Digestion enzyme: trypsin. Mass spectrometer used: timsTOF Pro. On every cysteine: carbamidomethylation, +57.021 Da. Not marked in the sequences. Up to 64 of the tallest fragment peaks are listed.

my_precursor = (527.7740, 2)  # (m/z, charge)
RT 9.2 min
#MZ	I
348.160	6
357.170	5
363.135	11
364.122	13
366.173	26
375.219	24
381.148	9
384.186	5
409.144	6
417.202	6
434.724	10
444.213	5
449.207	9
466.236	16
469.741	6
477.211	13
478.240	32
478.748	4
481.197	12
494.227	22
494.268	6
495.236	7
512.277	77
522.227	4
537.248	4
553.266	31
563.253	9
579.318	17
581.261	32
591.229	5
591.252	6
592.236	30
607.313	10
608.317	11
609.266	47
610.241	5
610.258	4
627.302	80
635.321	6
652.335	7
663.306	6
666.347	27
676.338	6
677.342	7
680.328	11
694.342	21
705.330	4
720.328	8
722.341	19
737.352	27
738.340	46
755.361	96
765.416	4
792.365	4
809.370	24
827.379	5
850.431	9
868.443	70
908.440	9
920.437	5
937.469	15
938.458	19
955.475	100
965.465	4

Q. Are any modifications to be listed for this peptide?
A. Nope.

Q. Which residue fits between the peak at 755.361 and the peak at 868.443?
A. The residue matching the gap of 113.082 is leucine or isoleucine (L/I), residue mass 113.084.

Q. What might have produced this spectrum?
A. VSLQDHLDK (0.99)

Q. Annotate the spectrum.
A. [(357.170, "int. LQD"), (366.173, "int. DHL"), (375.219, "y3"), (381.148, "int. QDH"), (434.724, "y7 2+"), (478.240, "y8 2+"), (481.197, "int. DHLD"), (494.227, "int. LQDH"), (494.268, "y4-H2O"), (512.277, "y4"), (627.302, "y5"), (652.335, "a6"), (663.306, "b6-NH3"), (680.328, "b6"), (737.352, "y6-H2O"), (738.340, "y6-NH3"), (755.361, "y6"), (850.431, "y7-H2O"), (868.443, "y7"), (908.440, "b8"), (937.469, "y8-H2O"), (955.475, "y8")]

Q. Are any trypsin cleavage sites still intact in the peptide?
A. Missed cleavages: none.